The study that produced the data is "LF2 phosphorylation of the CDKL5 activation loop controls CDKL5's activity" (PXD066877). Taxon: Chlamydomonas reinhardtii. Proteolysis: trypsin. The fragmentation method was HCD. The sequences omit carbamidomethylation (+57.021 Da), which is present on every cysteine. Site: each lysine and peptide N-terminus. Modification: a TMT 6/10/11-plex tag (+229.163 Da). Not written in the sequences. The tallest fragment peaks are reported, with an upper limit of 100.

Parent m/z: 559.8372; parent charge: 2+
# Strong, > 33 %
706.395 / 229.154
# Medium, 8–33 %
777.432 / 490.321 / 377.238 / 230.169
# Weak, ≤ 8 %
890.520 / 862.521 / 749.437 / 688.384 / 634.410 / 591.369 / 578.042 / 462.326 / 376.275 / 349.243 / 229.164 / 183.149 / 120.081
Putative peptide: FITDAIPI 99%
Modifications: only the fixed ones
Elemental formula: C51[13C]4H88N9[15N]O14
Bonds covered: 6 of 7
Order taken from the database: P7-I8
Fragment ions:
- 120.08: imm F
- 229.15: y2
- 230.17: whole tag
- 349.24: a1
- 377.24: b1
- 462.33: a2
- 490.32: b2
- 591.37: b3
- 688.38: b4-H2O
- 706.40: b4
- 749.44: a5
- 777.43: b5
- 862.52: a6
- 890.52: b6